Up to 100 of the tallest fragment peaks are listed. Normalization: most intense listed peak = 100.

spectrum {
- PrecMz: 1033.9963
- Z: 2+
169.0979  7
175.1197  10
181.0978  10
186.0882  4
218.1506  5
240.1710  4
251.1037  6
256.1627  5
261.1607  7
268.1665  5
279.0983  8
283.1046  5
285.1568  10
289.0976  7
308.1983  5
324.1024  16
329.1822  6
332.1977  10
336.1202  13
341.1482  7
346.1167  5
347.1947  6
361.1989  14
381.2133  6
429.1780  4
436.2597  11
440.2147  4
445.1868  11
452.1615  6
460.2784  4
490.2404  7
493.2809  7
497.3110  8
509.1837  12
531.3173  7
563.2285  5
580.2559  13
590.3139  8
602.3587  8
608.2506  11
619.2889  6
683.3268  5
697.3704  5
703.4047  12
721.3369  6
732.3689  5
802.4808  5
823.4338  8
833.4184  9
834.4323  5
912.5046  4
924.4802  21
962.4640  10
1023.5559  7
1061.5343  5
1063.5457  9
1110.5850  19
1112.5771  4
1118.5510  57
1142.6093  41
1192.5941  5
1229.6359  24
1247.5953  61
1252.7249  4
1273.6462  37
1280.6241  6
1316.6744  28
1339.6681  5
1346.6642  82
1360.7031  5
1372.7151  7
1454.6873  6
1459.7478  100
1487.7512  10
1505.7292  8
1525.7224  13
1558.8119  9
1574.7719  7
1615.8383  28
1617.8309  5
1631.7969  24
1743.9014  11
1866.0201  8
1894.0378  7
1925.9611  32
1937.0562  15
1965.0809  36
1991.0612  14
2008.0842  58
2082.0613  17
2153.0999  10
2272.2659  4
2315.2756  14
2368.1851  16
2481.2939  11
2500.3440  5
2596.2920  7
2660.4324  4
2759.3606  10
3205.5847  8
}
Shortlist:
  YC[Carbamidomethyl]QGVIVEGVETLEEWR (confidence 0.99)
Formula: C91H139N23O30S; Monoisotopic mass: 2065.9779 Da; Bond coverage: 15 of 16; Precursor neutral mass: 2065.978 Da; Residues whose order the peaks leave open: Y1-C2
Labelled peaks:
ion	m/z
y1	175.1197
internal QGV	285.1568
b2	324.1024
internal C[Carbamidomethyl]QG	346.1167
y2	361.1989
internal C[Carbamidomethyl]QGV	445.1868
b3	452.1615
y3	490.2404
b4	509.1837
a5	580.2559
b5	608.2506
y4	619.2889
b6	721.3369
y5	732.3689
y6	833.4184
y7	962.4640
y8	1061.5343
y9	1118.5510
y10	1247.5953
y11	1346.6642
y12	1459.7478
y13	1558.8119
y14	1615.8383
y15	1743.9014

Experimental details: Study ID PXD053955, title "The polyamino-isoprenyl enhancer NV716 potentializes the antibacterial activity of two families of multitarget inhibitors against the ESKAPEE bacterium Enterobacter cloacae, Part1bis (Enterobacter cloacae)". The sample was sourced from Enterobacter cloacae. Sample details: strain: ATCC 23355; material: cell lysate; extract: streptavidin enrichment of click-labelled proteins. Digested with trypsin. Instrument for these spectra: Q Exactive Plus. The peak lists were processed by MaxQuant, which moves fragments of known charge to their 1+ m/z.